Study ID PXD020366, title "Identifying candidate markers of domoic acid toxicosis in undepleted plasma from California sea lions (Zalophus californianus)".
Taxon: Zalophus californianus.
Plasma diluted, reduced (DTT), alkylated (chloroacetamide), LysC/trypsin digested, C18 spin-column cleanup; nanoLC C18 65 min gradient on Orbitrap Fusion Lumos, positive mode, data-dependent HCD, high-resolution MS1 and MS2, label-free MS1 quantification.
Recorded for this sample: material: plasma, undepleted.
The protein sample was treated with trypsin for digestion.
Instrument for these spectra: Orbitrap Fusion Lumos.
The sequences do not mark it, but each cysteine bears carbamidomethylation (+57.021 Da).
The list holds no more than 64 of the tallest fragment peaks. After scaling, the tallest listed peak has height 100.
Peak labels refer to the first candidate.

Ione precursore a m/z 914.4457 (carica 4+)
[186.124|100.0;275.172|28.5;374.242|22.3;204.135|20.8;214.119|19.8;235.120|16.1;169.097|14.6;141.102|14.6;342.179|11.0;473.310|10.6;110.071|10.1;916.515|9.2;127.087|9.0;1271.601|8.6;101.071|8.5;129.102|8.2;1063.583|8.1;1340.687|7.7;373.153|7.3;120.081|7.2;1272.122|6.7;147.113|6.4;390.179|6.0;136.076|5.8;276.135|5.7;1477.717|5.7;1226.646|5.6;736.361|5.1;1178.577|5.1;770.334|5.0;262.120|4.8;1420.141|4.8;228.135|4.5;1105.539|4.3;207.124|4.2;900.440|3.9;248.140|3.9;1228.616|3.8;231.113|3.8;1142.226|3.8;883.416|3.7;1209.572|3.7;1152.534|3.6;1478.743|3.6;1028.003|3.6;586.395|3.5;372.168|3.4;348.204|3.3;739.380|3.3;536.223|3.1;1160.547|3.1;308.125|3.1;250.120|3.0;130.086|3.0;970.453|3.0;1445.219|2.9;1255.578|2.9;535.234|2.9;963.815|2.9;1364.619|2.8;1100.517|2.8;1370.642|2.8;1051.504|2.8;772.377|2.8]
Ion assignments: imm(Q) 101.071, imm(H) 110.071, imm(F) 120.081, y1-H2O 129.102, y1-NH3 130.086, imm(Y) 136.076, y1 147.113, a2 186.124, y2 204.135, int. PH-CO 207.124, b2 214.119, int. VQ 228.135, int. PH 235.120, int. QF-CO 248.140, int. FN 262.120, y3 275.172, int. QF 276.135, b3 342.179, int. PHL 348.204, int. SFH 372.168, y4 374.242, int. QFN 390.179, y5 473.310, y6 586.395, y14(2+) 739.380, b20(3+) 772.377, y10 916.515, y27(3+) 963.815, y19(2+) 1028.003, y11 1063.583, y22(2+) 1178.577, y12 1226.646, y13 1340.687, y27(2+) 1445.219
Sequences that fit: {"NVQFNYPHLSVSDVTQNSFHNYFGGSEIVVAGK": 0.99}
Modified residues: none
Formula: C165H240N44O51
Theoretical neutral mass: 3653.7539 Da
Matched intensity: 71%
Taxon: Zalophus californianus
Observed mass: 3653.754 Da
Stretches of unproven order: N1-V2, F4-Y6, P7-V11, S12-V14, T15-F19, G24-E27